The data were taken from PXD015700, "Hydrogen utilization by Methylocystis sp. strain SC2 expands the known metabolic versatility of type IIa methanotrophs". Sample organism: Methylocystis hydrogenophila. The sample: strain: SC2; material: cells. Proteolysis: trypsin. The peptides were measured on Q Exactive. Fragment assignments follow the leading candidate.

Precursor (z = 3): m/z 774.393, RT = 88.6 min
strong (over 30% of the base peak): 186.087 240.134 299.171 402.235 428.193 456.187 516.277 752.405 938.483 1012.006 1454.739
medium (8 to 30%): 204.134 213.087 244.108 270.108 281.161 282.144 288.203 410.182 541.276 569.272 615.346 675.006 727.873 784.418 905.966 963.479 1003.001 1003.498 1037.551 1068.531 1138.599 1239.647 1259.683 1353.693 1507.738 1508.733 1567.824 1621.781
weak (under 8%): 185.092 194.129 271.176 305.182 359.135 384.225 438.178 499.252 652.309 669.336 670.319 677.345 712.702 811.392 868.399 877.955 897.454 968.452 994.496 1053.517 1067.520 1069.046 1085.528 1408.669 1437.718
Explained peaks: [(204.134, "y2 +GK"), (305.182, "y3 +T"), (402.235, "y4 +P"), (516.277, "y5 +N"), (615.346, "y6 +V"), (752.405, "y7 +H"), (938.483, "y8 +W"), (1037.551, "y9 +V"), (1138.599, "y10 +T"), (1239.647, "y11 +T"), (1353.693, "y12 +N"), (677.345, "y12²⁺"), (1454.739, "y13 +T"), (727.873, "y13²⁺"), (1567.824, "y14 +I"), (784.418, "y14²⁺"), (905.966, "y16²⁺ +GW"), (963.479, "y17²⁺ +D"), (1012.006, "y18²⁺ +P"), (675.006, "y18³⁺"), (712.702, "y19³⁺ +L"), (186.087, "b2 +NA"), (299.171, "b3 +L"), (384.225, "y4-H2O"), (499.252, "y5-NH3"), (1437.718, "y13-NH3"), (897.454, "y16-NH3²⁺"), (1003.001, "y18-H2O²⁺"), (1003.498, "y18-NH3²⁺"), (281.161, "b3-H2O"), (282.144, "b3-NH3"), (271.176, "a3"), (185.092, "internal PD-CO"), (213.087, "internal PD"), (244.108, "internal GW"), (270.108, "internal PDG"), (359.135, "internal DGW"), (456.187, "internal PDGW"), (569.272, "internal PDGWI"), (670.319, "internal PDGWIT")]
Hits:
1) NALPDGWITNTTVWHVNPTGK (99%)
Chemical formula: C105H157N29O31 | Backbone bonds with an ion: 17 of 20 | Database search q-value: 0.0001 | Source protein: Methionine adenosyltransferase (F7D13_02595, A0ABX6EDS1) | Position in protein: 219-239 | Order not fixed by the main ion series: N1-A2, G6-W7, G20-K21